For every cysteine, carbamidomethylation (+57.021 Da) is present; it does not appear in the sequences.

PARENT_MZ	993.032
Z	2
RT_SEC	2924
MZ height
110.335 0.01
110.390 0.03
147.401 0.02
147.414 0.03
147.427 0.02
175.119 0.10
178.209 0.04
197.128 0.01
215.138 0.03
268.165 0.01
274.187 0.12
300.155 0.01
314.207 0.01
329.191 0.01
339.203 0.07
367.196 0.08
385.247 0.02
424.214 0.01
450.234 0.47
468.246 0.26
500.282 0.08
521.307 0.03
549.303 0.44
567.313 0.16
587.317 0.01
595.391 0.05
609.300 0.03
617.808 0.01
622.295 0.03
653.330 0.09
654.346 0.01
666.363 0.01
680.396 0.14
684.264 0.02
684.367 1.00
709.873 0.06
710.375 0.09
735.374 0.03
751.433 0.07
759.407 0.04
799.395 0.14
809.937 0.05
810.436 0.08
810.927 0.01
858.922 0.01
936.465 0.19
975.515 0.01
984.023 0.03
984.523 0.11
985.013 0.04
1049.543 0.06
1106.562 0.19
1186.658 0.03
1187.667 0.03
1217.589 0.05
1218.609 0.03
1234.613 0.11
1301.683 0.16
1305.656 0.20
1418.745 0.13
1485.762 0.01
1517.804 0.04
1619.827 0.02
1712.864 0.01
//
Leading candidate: (pyro)-QAALTVLAQGLHDPSPEVR (confidence 0.99)
Measured neutral mass: 1984.049 Da; Order not shown by the fragments: Q1-L4, L11-H12, P16-E17
Explained peaks: {"175.119": "y1", "197.128": "internal LT-H2O", "215.138": "internal LT", "274.187": "y2", "314.207": "internal LTV", "339.203": "a4", "367.196": "b4", "385.247": "internal ALTV", "450.234": "b5-H2O", "468.246": "b5", "500.282": "y4", "549.303": "b6-H2O", "567.313": "b6", "587.317": "y5", "609.300": "y11-NH3++", "617.808": "y11++", "653.330": "y12++", "666.363": "y6-H2O", "680.396": "b7", "684.367": "y6", "709.873": "y13++", "710.375": "y13++ M+1", "751.433": "b8", "759.407": "y14++", "799.395": "y7", "809.937": "y15++", "810.436": "y15++ M+1", "810.927": "y15++ M+2", "984.023": "prec-H2O++", "984.523": "prec-NH3++", "985.013": "prec-NH3++ M+1", "1049.543": "y9", "1106.562": "y10", "1186.658": "b12", "1187.667": "b12 M+1", "1217.589": "y11-NH3", "1218.609": "y11-NH3 M+1", "1234.613": "y11", "1301.683": "b13", "1305.656": "y12", "1418.745": "y13", "1485.762": "b15", "1517.804": "y14"}

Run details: Recorded for this sample: run type: standard; material: synthetic tryptic peptide pool. Instrument: Orbitrap Fusion ETD; fragmentation: HCD. The peptides are synthetic standards.